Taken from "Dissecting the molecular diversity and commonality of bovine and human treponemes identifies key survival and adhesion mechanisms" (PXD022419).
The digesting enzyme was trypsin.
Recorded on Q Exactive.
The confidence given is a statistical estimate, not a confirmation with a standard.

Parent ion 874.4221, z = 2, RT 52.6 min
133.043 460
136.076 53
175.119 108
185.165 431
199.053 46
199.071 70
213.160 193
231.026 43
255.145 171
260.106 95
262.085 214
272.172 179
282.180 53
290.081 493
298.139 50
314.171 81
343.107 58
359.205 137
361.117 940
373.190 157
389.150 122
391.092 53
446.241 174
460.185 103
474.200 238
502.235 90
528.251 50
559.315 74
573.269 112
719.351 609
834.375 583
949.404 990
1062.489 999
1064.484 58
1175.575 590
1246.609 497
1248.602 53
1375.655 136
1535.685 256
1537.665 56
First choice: IVC(cam)EALIDDC(cam)ISSPR
Certainty: very strong
Alternative assignments: none
PTMs: carbamidomethylation on C3 and carbamidomethylation on C10
Mass error: +0.9 ppm
Bond coverage: 12 of 14
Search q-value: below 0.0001
Neutral mass: 1746.830 Da
Order taken from the database: I1-V2, I11-S12
Matched peaks: [(1062.489, "y9"), (949.404, "y8"), (361.117, "int. C(cam)EA"), (719.351, "y6"), (1175.575, "y10"), (834.375, "y7"), (1246.609, "y11"), (290.081, "int. C(cam)E"), (133.043, "imm(C(cam))"), (185.165, "a2"), (1535.685, "y13"), (474.200, "int. C(cam)EAL"), (262.085, "int. C(cam)E-CO"), (213.160, "b2"), (272.172, "y2"), (255.145, "y2-NH3"), (373.190, "b3"), (359.205, "y3"), (1375.655, "y12"), (389.150, "int. VC(cam)E"), (573.269, "b5"), (175.119, "y1"), (460.185, "int. VC(cam)EA"), (260.106, "int. VC(cam)"), (502.235, "b4"), (314.171, "int. EAL"), (559.315, "y5"), (343.107, "int. C(cam)EA-H2O"), (391.092, "int. DDC(cam)")]